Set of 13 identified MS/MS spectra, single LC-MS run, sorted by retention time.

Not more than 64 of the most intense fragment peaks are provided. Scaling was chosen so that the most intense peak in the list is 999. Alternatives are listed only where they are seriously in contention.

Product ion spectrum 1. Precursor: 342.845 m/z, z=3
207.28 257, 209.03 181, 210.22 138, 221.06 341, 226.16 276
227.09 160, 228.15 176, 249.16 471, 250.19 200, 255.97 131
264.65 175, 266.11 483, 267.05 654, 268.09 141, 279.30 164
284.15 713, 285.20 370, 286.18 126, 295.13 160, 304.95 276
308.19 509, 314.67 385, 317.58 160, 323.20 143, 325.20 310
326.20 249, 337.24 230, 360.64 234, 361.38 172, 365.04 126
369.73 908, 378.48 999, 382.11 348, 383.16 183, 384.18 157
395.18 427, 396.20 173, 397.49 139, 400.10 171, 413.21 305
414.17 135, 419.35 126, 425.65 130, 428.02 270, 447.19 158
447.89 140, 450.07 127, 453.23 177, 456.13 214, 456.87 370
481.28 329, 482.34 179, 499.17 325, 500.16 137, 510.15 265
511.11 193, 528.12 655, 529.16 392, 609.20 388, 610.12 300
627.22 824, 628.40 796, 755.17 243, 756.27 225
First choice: DGVKVDEHK
Confidence: 0.99
Close rivals: nothing close
Theoretical neutral mass: 1025.5142 Da; Species: Bacillus subtilis
Interpreted peaks: 284.15 (y2), 413.21 (y3), 528.12 (y4), 264.65 (y4 2+), 627.22 (y5), 378.48 (y6 2+), 456.13 (y8 2+), 400.10 (b4), 499.17 (b5), 266.11 (y2-H2O), 500.16 (b5 isotope)

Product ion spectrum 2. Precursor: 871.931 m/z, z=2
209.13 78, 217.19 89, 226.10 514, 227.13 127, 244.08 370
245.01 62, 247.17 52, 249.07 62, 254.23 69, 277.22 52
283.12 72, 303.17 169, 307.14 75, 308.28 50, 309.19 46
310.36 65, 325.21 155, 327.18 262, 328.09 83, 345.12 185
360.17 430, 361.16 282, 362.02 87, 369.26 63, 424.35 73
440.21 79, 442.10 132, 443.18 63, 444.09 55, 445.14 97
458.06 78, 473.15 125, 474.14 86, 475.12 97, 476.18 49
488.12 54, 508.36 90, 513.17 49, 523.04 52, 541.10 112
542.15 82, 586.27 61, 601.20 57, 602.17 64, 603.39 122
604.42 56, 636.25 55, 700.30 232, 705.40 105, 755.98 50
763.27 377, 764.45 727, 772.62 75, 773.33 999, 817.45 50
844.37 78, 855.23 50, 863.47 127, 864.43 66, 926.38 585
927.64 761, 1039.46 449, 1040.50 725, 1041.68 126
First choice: TDKPVYLYC(+57.02)QNSVR
Confidence: 0.99
Close rivals: nothing close
Theoretical neutral mass: 1741.8458 Da; Species: Bacillus subtilis
Interpreted peaks: 361.16 (y3), 475.12 (y4), 603.39 (y5), 763.27 (y6), 926.38 (y7), 1039.46 (y8), 700.30 (y11 2+), 217.19 (b2), 345.12 (b3), 442.10 (b4), 541.10 (b5), 817.45 (b7), 586.27 (y5-NH3), 327.18 (b3-H2O), 513.17 (a5), 362.02 (y3 isotope), 604.42 (y5 isotope)

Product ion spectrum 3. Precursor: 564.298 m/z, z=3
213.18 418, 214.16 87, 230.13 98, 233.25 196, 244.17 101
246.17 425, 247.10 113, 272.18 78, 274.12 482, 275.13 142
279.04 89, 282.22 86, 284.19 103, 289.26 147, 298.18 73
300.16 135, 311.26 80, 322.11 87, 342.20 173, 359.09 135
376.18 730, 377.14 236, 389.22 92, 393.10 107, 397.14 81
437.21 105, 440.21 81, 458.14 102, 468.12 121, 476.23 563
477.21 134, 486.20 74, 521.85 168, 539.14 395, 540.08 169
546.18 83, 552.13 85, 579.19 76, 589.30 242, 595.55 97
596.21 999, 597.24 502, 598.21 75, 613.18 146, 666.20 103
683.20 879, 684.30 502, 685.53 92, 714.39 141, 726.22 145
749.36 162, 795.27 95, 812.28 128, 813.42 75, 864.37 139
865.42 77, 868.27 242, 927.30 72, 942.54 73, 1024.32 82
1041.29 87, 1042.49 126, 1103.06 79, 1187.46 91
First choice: KLENAGLTDC(+57.02)ISTIR
Confidence: 0.99
Close rivals: nothing close
Theoretical neutral mass: 1689.8720 Da; Species: Bacillus subtilis
Interpreted peaks: 389.22 (y3), 476.23 (y4), 589.30 (y5), 749.36 (y6), 864.37 (y7), 613.18 (b6), 726.22 (b7), 942.54 (b9), 596.21 (b6-NH3), 477.21 (y4 isotope), 597.24 (b6-NH3 isotope), 865.42 (y7 isotope)

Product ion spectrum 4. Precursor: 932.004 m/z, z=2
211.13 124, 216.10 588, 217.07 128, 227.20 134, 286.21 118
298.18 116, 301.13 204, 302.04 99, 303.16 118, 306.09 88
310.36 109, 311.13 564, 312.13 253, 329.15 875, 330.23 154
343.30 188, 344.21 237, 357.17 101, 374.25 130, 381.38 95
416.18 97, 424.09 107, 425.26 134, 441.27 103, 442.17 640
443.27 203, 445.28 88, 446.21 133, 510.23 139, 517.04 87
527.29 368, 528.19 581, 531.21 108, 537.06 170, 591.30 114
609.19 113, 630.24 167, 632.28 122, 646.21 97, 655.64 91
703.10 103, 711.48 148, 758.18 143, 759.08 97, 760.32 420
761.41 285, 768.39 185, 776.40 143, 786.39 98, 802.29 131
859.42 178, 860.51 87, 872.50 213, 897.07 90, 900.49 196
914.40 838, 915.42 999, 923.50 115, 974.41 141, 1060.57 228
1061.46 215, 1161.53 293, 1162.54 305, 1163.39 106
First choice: NTILIM(+15.99)TSNVGASELKR
Confidence: 0.99
Close rivals: nothing close
Theoretical neutral mass: 1861.9931 Da; Species: Bacillus subtilis
Interpreted peaks: 303.16 (y2), 416.18 (y3), 632.28 (y5), 760.32 (y7), 859.42 (y8), 1060.57 (y10), 1161.53 (y11), 711.48 (y13 2+), 216.10 (b2), 329.15 (b3), 442.17 (b4), 311.13 (b3-H2O), 425.26 (b4-NH3), 786.39 (b7-NH3), 301.13 (a3), 527.29 (a5 or y4-H2O), 443.27 (b4 isotope), 860.51 (y8 isotope)

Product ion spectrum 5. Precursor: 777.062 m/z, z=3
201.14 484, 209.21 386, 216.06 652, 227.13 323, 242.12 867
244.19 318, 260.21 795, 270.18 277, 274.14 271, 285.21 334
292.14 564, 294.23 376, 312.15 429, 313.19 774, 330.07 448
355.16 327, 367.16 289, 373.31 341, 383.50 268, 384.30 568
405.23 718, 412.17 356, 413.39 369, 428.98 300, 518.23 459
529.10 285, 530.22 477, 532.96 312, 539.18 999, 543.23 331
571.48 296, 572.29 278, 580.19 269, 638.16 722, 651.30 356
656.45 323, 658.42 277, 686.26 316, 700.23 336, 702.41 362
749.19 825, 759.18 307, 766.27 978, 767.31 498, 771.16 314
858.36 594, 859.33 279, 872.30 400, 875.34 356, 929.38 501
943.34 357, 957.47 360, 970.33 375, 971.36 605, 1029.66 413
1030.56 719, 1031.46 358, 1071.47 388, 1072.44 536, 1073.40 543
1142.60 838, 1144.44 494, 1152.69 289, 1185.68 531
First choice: KLISEGSLEDINTYQVSYNR
Confidence: 0.99
Close rivals: nothing close
Theoretical neutral mass: 2328.1598 Da; Species: Bacillus subtilis
Interpreted peaks: 539.18 (y4), 270.18 (y4 2+), 638.16 (y5), 766.27 (y6), 383.50 (y6 2+), 929.38 (y7), 1030.56 (y8), 1144.44 (y9), 242.12 (b2), 355.16 (b3), 957.47 (b9), 1072.44 (b10), 771.16 (parent-H2O 3+), 767.31 (y6 isotope), 1031.46 (y8 isotope)

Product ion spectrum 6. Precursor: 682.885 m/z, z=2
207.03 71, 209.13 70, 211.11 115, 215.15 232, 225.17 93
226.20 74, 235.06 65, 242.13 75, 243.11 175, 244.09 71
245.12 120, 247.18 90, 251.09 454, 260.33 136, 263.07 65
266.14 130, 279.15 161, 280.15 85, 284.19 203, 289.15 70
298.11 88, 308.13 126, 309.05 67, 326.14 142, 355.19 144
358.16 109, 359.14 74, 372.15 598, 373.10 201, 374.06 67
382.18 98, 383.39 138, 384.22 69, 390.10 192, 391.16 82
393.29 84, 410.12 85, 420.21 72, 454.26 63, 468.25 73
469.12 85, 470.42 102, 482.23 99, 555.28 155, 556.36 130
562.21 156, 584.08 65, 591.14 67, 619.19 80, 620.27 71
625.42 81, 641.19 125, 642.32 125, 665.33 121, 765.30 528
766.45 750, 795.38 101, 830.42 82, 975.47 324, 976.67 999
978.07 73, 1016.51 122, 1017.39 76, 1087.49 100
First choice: ELM(+15.99)PLPISLAHK
Confidence: 0.99
Close rivals: nothing close
Theoretical neutral mass: 1363.7534 Da; Species: Bacillus subtilis
Interpreted peaks: 284.19 (y2), 355.19 (y3), 468.25 (y4), 555.28 (y5), 765.30 (y7), 383.39 (y7 2+), 975.47 (y9), 243.11 (b2), 390.10 (b3), 266.14 (y2-H2O), 225.17 (b2-H2O), 372.15 (b3-H2O), 469.12 (b4-H2O), 215.15 (a2), 373.10 (b3-H2O isotope)

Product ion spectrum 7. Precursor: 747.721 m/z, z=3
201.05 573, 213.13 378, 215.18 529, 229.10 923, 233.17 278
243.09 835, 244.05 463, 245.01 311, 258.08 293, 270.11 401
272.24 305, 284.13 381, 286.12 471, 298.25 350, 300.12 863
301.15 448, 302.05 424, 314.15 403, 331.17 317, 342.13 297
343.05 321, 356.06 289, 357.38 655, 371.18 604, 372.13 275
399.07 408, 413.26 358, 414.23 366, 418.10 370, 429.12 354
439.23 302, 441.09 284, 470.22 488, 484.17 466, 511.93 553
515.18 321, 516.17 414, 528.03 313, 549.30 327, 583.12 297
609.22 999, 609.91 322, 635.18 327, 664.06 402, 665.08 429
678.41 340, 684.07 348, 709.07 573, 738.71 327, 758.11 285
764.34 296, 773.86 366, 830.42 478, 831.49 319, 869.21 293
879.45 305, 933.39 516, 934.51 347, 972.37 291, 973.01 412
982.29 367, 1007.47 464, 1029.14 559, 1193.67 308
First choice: AIIDAVLEAQPIDEKAEQC(+57.02)K
Confidence: 0.99
Close rivals: nothing close
Theoretical neutral mass: 2240.1358 Da; Species: Bacillus subtilis
Interpreted peaks: 635.18 (y5), 1007.47 (y8), 609.22 (y10 2+), 709.07 (y12 2+), 773.86 (y13 2+), 516.17 (y13 3+), 879.45 (y15 2+), 972.37 (y17 2+), 1029.14 (y18 2+), 298.25 (b3), 413.26 (b4), 484.17 (b5), 583.12 (b6), 764.34 (y13-H2O 2+), 270.11 (a3)

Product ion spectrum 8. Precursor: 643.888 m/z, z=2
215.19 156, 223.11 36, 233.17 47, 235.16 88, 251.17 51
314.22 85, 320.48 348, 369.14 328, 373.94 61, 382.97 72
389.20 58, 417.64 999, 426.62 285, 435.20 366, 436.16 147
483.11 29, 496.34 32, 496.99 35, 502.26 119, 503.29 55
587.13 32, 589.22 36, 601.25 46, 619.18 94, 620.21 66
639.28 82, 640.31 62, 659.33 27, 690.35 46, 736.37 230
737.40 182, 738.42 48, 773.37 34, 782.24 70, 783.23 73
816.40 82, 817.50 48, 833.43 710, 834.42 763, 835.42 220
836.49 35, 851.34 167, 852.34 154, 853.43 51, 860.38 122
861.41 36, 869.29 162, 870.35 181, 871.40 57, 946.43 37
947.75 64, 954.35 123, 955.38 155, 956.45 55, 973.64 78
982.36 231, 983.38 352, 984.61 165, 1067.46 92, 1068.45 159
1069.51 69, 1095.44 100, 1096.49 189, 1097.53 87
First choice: TLVIGLTGGIASGK
Confidence: 0.90
Close rivals: nothing close
Theoretical neutral mass: 1285.7606 Da; Species: Bacillus subtilis
Interpreted peaks: 589.22 (y7), 690.35 (y8), 860.38 (y10), 973.64 (y11), 215.19 (b2), 314.22 (b3), 861.41 (y10 isotope)

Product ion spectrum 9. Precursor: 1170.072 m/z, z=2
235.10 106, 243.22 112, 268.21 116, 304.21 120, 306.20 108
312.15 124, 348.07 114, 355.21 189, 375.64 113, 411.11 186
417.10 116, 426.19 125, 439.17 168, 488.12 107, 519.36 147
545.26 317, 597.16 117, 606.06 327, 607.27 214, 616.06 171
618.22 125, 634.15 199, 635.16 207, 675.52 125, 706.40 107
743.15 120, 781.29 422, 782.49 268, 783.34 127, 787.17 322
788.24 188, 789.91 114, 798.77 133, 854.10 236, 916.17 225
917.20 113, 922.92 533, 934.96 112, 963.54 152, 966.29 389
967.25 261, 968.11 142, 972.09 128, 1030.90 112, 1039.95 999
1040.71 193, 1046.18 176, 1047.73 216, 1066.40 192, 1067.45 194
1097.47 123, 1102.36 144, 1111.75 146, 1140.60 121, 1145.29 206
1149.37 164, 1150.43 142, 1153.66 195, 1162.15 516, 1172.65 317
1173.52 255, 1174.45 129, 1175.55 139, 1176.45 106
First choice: FDFSHFGQVTKEELEQIER
Confidence: 0.99
Close rivals: nothing close
Theoretical neutral mass: 2338.1230 Da; Species: Bacillus subtilis
Interpreted peaks: 304.21 (y2), 417.10 (y3), 545.26 (y4), 787.17 (y6), 916.17 (y7), 634.15 (b5), 781.29 (b6), 966.29 (b8), 616.06 (b5-H2O), 1149.37 (b10-NH3), 235.10 (a2), 782.49 (b6 isotope), 788.24 (y6 isotope), 917.20 (y7 isotope), 967.25 (b8 isotope), 1150.43 (b10-NH3 isotope)

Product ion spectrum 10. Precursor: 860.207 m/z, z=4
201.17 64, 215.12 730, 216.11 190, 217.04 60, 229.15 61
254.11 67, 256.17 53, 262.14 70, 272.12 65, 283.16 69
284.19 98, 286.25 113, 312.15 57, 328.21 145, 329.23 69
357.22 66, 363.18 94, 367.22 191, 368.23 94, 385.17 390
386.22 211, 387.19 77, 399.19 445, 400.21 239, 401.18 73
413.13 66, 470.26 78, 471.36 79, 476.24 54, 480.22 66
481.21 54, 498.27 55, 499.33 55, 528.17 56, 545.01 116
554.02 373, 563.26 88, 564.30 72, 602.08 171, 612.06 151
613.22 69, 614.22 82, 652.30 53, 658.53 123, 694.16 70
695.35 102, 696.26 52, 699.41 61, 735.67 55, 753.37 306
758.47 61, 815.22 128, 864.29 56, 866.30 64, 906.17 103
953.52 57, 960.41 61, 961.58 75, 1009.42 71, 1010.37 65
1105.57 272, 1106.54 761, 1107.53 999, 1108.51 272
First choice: LPSDVEEREFIVVDPMLATGGSAVEAIHSLKK
Confidence: 0.90
Close rivals: nothing close
Theoretical neutral mass: 3436.7912 Da; Species: Bacillus subtilis
Interpreted peaks: 363.18 (y6 2+), 399.19 (y7 2+), 413.13 (b4), 602.08 (b10 2+), 658.53 (b11 2+), 815.22 (b14 2+), 385.17 (a4)

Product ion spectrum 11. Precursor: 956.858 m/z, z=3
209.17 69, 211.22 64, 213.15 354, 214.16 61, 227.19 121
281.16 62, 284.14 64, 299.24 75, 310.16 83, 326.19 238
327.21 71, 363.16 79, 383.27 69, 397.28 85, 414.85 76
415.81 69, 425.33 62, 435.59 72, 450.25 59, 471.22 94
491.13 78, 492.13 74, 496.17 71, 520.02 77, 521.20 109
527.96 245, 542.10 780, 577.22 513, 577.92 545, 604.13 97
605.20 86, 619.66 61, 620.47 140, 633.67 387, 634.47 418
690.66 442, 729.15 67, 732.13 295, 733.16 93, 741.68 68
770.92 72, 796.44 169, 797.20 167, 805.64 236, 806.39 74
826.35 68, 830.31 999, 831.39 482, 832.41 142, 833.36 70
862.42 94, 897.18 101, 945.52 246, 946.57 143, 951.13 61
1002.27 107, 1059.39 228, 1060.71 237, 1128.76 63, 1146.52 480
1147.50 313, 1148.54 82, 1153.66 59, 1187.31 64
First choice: VLIVAHGAAIHALLTEISGGDPELQSTR
Confidence: 0.99
Close rivals: nothing close
Theoretical neutral mass: 2867.5505 Da; Species: Bacillus subtilis
Interpreted peaks: 363.16 (y3), 491.13 (y4), 830.31 (y7), 1002.27 (y9), 1059.39 (y10), 1146.52 (y11), 1187.31 (y23 2+), 213.15 (b2), 326.19 (b3), 425.33 (b4), 496.17 (b5), 542.10 (b11 2+), 1153.66 (b12), 577.22 (b12 2+), 690.66 (b14 2+), 805.64 (b16 2+), 862.42 (b17 2+), 732.13 (b15-H2O 2+), 796.44 (b16-H2O 2+), 397.28 (a4), 604.13 (y5 or b18 3+), 633.67 (b13 2+ or b6), 945.52 (y8 or b10), 831.39 (y7 isotope), 1147.50 (y11 isotope)

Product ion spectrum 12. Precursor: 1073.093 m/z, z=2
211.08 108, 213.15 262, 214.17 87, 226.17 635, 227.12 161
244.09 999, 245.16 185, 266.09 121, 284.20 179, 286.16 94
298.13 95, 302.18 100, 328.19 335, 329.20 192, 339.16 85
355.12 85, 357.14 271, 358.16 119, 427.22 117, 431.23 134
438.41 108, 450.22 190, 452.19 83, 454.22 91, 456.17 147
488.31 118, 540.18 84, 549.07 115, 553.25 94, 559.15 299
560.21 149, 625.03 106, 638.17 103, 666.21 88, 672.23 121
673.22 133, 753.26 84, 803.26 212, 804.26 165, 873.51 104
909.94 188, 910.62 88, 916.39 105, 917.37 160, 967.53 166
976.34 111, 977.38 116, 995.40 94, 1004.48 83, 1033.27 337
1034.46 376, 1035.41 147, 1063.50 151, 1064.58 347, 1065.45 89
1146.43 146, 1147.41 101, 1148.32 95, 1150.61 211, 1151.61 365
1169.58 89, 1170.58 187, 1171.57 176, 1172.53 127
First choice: VLDKPISELSFLMIGAGGAAR
Confidence: 0.99
Close rivals: nothing close
Theoretical neutral mass: 2144.1664 Da; Species: Bacillus subtilis
Interpreted peaks: 431.23 (y5), 559.15 (y7), 803.26 (y9), 916.39 (y10), 1063.50 (y11), 1150.61 (y12), 213.15 (b2), 328.19 (b3), 456.17 (b4), 553.25 (b5), 995.40 (b9), 357.14 (y4-NH3), 967.53 (a9), 560.21 (y7 isotope)

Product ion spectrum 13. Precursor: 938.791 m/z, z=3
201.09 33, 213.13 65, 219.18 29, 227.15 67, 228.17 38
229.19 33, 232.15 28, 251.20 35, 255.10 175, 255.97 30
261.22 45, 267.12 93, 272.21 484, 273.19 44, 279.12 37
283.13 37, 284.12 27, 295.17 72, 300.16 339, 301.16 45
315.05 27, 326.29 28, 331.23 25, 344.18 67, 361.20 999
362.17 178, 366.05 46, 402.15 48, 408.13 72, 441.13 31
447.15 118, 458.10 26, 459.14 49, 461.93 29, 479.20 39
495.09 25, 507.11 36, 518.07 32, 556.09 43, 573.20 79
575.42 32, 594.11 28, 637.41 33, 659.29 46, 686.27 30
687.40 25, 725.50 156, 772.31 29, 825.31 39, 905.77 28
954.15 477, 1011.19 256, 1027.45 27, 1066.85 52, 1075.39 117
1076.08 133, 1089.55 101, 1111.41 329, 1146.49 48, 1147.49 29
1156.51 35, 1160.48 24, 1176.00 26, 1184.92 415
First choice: WLFFAENPSSADTYRETIIPDWR
Confidence: 0.99
Close rivals: nothing close
Theoretical neutral mass: 2813.3449 Da; Species: Bacillus subtilis
Interpreted peaks: 361.20 (y2), 573.20 (y4), 686.27 (y5), 725.50 (y11 2+), 954.15 (y16 2+), 1011.19 (y17 2+), 1111.41 (y19 2+), 1184.92 (y20 2+), 300.16 (b2), 447.15 (b3), 459.14 (y3-NH3), 272.21 (a2), 1075.39 (y18 2+ or b9-NH3), 362.17 (y2 isotope)

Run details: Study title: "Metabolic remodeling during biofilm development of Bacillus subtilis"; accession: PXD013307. In terms of species, the sample is from Bacillus subtilis subsp. subtilis NCIB 3610 = ATCC 6051 = DSM 10. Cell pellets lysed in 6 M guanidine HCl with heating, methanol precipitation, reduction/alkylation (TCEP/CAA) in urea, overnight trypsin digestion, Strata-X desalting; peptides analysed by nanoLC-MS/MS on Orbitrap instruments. enzyme=trypsin. Ions fragmented via HCD. Expect fragment mass errors of up to 0.5 m/z.